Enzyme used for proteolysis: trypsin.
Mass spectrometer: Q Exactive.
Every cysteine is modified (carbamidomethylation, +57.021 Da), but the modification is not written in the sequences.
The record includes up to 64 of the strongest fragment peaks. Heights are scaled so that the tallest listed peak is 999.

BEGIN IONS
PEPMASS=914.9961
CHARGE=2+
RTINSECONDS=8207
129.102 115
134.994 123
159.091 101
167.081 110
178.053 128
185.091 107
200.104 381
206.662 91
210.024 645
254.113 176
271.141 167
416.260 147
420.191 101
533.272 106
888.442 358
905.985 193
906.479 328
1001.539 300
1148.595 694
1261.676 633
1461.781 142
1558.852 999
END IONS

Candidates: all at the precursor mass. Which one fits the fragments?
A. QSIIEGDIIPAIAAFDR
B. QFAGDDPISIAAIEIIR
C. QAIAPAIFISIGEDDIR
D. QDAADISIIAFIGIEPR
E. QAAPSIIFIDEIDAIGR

Best fit: E
Totals of matched b and y ions: 0 for A, 0 for B, 1 for C, 0 for D and 9 for E.

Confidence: confident, 99%
Peak labels:
PS-H2O internal 167.081
PS internal 185.091
b_2 200.104
b_3-NH3 254.113
b_3 271.141
y_4 416.260
y_8 888.442
precursor-H2O²⁺ 905.985
precursor-NH3²⁺ 906.479
y_9 1001.539
y_10 1148.595
y_11 1261.676
y_13 1461.781
y_14 1558.852